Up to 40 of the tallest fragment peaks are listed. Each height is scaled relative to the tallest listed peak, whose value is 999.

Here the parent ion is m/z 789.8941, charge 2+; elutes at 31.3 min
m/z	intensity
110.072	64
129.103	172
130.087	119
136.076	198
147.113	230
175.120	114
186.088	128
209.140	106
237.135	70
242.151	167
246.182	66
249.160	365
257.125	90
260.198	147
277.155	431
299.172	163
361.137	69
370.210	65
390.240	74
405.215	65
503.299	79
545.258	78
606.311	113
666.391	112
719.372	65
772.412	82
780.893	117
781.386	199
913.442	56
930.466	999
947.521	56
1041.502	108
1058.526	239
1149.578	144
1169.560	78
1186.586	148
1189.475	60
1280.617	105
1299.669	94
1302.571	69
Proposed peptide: QGLMSDSDRDTILK
Certainty: low
Alternatives: QGLMSDSDRDTIIK (low)
Mass alone cannot separate the I and L versions.
Peak assignments (first sequence): 147.113 = y1, 781.386 = parent-17^2, 129.103 = y1-18, 299.172 = b3, 260.198 = y2, 1149.578 = y10, 186.088 = b2, 130.087 = y1-17, 780.893 = parent-18^2, 1280.617 = y11, 1302.571 = b12-17, 1189.475 = b11-17, 947.521 = y8
Likely co-fragmented peptide: IYLQQPNSESQLR, 2+, precursor 788.41. Ions: 175.120 = y1, 277.155 = b2, 390.240 = b3, 503.299 = y4, 719.372 = y6, 930.466 = y8, 1058.526 = y9, 1186.586 = y10, 1299.669 = y11

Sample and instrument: Protein cleavage by trypsin. Method used for fragmentation: HCD.